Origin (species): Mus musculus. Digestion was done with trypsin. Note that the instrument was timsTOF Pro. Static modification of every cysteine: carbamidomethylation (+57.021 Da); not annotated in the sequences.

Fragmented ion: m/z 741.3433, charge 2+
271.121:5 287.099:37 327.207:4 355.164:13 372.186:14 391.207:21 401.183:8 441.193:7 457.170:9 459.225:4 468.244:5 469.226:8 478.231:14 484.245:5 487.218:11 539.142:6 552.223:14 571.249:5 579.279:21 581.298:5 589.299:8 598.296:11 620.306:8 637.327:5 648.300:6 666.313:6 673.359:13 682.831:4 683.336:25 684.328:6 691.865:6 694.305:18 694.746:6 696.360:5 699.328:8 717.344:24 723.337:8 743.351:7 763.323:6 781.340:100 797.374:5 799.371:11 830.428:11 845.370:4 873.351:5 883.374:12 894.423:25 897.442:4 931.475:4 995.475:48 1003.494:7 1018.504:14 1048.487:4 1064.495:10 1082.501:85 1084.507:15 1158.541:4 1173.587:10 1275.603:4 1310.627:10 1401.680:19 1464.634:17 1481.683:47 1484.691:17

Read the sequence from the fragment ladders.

The precursor at m/z 741.3433, charge 2+, has a neutral mass of 1480.672 Da.

With water plus a proton (19.018) as the starting point, the y ladder from the C-terminus reads:
y 391.207: +372.189 = a stretch of undetermined residues
y 478.231: +87.024 = S
y 579.279: +101.048 = T
y 694.305: +115.026 = D
y 781.340: +87.035 = S
y 894.423: +113.083 = L/I
y 995.475: +101.052 = T
y 1082.501: +87.026 = S
y 1310.627: +228.126 = maybe D + L/I, or E + V; order not shown
From: last y ion; to: whole peptide (MH+); difference: 171.05 = maybe G + N; order not shown

Reading from the N-terminal end, the b series starts at a proton (1.007):
b 287.099: +286.092 = a stretch of undetermined residues
b 487.218: +200.119 = maybe L/I + S, or T + V; order not shown

b 287.099 plus y 1310.627 differs from the neutral mass plus two protons by 115.04 = D
b 287.099 plus y 1082.501 differs from the neutral mass plus two protons by 113.09 = L/I

Reading, N- to C-terminus: (171.05 Da)DLSTLSDTS(372.189 Da) (unresolved stretches are given as masses). I and L are not distinguished.

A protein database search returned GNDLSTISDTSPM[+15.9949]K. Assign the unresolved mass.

Gap 171.05 -> GN (171.064)
Gap 372.189 -> PM[+15.9949]K (372.183)
Total: 1480.672 Da calculated, 1480.672 Da from the precursor.

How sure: firm
Assignments:
b3+: 287.099
y3+: 391.207
y4+: 478.231
b5+: 487.218
y5+: 579.279
y11-H2O++: 589.299
y11++: 598.296
b7-H2O+: 683.336
b7-NH3+: 684.328
y6+: 694.305
y7-CH4SO+: 717.344
y7-H2O+: 763.323
y7+: 781.340
y8-CH4SO+: 830.428
y8+: 894.423
y9-CH4SO+: 931.475
y9+: 995.475
y10-CH4SO+: 1018.504
y10-H2O+: 1064.495
y10+: 1082.501
y12+: 1310.627
precursor+: 1481.683